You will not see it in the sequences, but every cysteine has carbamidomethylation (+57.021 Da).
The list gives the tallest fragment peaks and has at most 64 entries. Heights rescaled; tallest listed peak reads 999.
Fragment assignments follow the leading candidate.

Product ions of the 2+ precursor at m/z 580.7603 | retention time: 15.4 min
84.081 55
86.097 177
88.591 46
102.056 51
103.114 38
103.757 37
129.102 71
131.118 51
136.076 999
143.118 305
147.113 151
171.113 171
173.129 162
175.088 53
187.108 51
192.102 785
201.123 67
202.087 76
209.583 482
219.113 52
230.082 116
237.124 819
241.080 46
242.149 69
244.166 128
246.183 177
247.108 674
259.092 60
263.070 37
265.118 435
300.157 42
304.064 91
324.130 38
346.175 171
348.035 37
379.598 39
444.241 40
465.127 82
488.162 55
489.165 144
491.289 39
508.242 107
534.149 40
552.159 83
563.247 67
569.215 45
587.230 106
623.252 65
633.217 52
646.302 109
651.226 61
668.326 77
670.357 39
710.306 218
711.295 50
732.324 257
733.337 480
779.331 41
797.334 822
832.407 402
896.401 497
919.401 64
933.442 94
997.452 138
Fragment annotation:
84.081: imm. K-NH3
129.102: y1-H2O
136.076: imm. Y
147.113: y1
173.129: internal TV-CO
187.108: internal VS
201.123: internal TV
237.124: a2
246.183: y2
247.108: b2-H2O
263.070: internal DM(ox)
265.118: b2
346.175: b3-H2O
465.127: internal SDM(ox)D
508.242: y4
646.302: y6-CH4SO
710.306: y6
733.337: y7-CH4SO
779.331: y7-H2O
797.334: y7
832.407: y8-CH4SO
896.401: y8
997.452: y9
First choice: YTVSSDM(ox)DVK
Chance of being right: 0.99
Chemical formula: C48H77N11O20S; Error: -0.6 ppm; Intensity explained: 61%; Cleavages seen: 7 of 9; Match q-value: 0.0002; Observed mass: 1159.506 Da; Stretches of unproven order: S5-D6, M7-D8

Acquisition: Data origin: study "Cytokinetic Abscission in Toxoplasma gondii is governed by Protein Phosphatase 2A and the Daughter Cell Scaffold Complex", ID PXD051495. This sample is of Toxoplasma gondii origin. Peptides were generated by digestion with trypsin. Instrument = Q Exactive HF.